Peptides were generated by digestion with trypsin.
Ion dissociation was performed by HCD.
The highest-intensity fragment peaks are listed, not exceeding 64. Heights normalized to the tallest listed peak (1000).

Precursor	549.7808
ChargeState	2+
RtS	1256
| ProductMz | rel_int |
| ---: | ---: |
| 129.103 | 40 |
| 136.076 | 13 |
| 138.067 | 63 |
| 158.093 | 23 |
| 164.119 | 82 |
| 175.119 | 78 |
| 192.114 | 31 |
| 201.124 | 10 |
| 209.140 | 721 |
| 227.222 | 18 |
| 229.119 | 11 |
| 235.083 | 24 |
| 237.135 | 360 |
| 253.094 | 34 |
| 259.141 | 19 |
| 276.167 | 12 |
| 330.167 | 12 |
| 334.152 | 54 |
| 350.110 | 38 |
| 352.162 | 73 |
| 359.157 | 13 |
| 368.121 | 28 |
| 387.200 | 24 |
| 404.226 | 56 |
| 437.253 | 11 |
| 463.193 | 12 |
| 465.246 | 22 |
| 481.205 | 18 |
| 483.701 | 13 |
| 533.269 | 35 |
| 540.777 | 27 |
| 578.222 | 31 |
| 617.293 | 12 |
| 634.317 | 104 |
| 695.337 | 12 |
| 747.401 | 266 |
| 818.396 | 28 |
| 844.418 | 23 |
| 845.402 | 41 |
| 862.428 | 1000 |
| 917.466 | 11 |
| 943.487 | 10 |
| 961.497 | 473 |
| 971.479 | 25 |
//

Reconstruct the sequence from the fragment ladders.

The precursor ion (m/z 549.7808, charge 2+) has a neutral mass of 1097.547 Da.

y ions, from the C-terminus, starting at water plus a proton (19.018):
y1 175.119: +156.101 = R
y2 276.167: +101.048 = T
y3 404.226: +128.059 = Q
y4 533.269: +129.043 = E
y5 634.317: +101.048 = T
y6 747.401: +113.084 = L/I
y7 862.428: +115.027 = D
y8 961.497: +99.069 = V
Taking the last y ion from MH+ leaves 137.06 = H

b series from the N-terminal end, starting value H+ (1.007):
b2 237.135: +236.128 = a gap that fits H + V (order open)
b3 352.162: +115.027 = D
b4 465.246: +113.084 = L/I
b6 695.337: +230.091 = a gap that fits E + T, or M + V (order open)
End of the b ladder to MH+ - H2O: 385.21 = a gap, not read here

matched_peptide = HVDLTEQTR; calculated_mass = 1097.547 Da. The steps do not tell L from I, so the letters chosen there are not shown by the ladders.

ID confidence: secure, 99%
Labelled peaks:
- 158.093: y1-NH3
- 175.119: y1
- 201.124: DL-CO internal
- 209.140: a2
- 229.119: DL internal
- 237.135: b2
- 259.141: y2-NH3
- 276.167: y2
- 330.167: DLT internal
- 334.152: b3-H2O
- 352.162: b3
- 359.157: TEQ internal
- 387.200: y3-NH3
- 404.226: y3
- 437.253: a4
- 465.246: b4
- 533.269: y4
- 540.777: precursor-H2O++
- 617.293: y5-NH3
- 634.317: y5
- 695.337: b6
- 747.401: y6
- 844.418: y7-H2O
- 845.402: y7-NH3
- 862.428: y7
- 943.487: y8-H2O
- 961.497: y8